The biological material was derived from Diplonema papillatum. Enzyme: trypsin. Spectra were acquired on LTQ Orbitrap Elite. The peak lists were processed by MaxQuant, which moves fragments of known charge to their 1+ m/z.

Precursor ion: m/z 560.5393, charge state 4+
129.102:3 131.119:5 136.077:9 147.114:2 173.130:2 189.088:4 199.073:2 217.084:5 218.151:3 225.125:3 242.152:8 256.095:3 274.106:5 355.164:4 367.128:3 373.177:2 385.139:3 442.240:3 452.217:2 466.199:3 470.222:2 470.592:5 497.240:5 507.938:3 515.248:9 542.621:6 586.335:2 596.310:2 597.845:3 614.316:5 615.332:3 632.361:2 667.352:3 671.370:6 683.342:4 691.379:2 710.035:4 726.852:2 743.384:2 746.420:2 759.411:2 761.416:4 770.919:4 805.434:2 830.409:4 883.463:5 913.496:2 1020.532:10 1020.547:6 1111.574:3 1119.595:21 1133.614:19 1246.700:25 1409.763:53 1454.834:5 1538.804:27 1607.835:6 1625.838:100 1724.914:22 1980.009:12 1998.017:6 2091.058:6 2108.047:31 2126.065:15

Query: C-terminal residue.
Lysine, symbol K.

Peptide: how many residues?
It has 20 residues.

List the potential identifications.
IQN[Deamidated]GTVSEYLIHHNAETLAK 0.95

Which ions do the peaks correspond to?
y1 147.11, y2 218.15, y6 632.36, y7 746.42, y8 883.46, y8(2+) 442.24, y9 1020.53, y10 1133.61, y11 1246.70, y12 1409.76, y12(3+) 470.59, y13 1538.80, y14 1625.84, y14(3+) 542.62, y15 1724.91, y16(2+) 913.50, y18 1998.02, y19 2126.07, b2 242.15, b5 515.25, b6 614.32, y1-H2O 129.10, y6-NH3 615.33, y14-H2O 1607.84, y18-H2O 1980.01, y19-H2O 2108.05, b2-NH3 225.13, b5-H2O 497.24, b6-H2O 596.31, b7-H2O 683.34, internal-SE-CO 189.09, internal-SE-H2O 199.07, internal-SE 217.08, internal-N[Deamidated]GT-H2O 256.10, internal-N[Deamidated]GT 274.11, internal-N[Deamidated]GTV 373.18, Y immonium 136.08